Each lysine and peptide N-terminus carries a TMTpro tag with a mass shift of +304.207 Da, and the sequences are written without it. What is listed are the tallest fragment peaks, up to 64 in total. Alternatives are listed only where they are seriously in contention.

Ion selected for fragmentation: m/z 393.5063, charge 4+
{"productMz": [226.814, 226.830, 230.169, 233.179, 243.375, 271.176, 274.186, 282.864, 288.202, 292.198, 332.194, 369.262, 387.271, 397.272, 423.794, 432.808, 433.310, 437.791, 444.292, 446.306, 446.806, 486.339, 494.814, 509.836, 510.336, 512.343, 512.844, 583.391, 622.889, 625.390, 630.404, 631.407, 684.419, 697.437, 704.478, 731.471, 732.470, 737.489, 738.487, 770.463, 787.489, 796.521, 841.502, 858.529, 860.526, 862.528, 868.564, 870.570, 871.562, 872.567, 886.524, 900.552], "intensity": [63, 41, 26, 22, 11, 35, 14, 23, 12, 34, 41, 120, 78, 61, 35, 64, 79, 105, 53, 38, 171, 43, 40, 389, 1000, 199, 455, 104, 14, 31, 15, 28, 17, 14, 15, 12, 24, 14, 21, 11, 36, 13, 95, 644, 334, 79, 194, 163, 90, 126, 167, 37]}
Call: KHNPVLVR (confidence 90%)
Mods: only the fixed ones; Calculated monoisotopic mass: 1569.9964 Da; Mass error: -0.2 ppm; Intensity explained: 10%; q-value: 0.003
Fragment annotation: y2 at 274.186, y5 2+ at 292.198, b1 2+ at 369.262, y3 at 387.271, b2 2+ at 437.791, y4 at 486.339, b3 2+ at 494.814, y5 at 583.391, y6 at 697.437

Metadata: Protease: trypsin. Spectra from Orbitrap Fusion Lumos.